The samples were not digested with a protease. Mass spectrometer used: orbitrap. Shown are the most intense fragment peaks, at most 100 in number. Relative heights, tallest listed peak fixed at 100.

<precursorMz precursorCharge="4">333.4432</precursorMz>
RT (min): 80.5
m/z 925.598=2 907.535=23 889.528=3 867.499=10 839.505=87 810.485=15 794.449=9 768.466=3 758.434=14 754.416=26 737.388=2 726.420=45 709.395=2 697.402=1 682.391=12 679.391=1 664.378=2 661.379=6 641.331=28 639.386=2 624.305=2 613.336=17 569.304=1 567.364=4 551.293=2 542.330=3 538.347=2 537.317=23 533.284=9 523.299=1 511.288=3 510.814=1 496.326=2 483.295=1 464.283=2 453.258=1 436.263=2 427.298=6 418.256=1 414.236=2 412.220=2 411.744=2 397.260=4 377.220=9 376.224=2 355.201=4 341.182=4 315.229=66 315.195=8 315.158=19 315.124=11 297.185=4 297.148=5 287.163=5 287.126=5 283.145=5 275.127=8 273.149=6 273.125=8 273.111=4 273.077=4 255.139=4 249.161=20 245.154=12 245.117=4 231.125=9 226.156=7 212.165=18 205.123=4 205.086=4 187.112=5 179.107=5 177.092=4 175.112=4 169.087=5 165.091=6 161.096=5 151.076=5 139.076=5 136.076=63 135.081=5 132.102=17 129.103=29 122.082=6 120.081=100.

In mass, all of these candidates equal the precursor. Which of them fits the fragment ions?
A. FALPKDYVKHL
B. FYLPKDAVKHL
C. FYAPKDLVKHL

B

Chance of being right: 99%
Interpreted peaks: imm. F (120.081), imm. Y (136.076), y8 (907.535), y1 (132.102), y7 (810.485), y6 (682.391), a2 (283.145), int(PKD) (341.182), y3 (397.260), y5 (567.364), int(PKDAV) (511.288), y8-H2O (889.528), int(KDAV) (414.236), int(PKDA) (412.220), y6-H2O (664.378), y4 (496.326), int(PKDAVK) (639.386), y9^2 (510.814)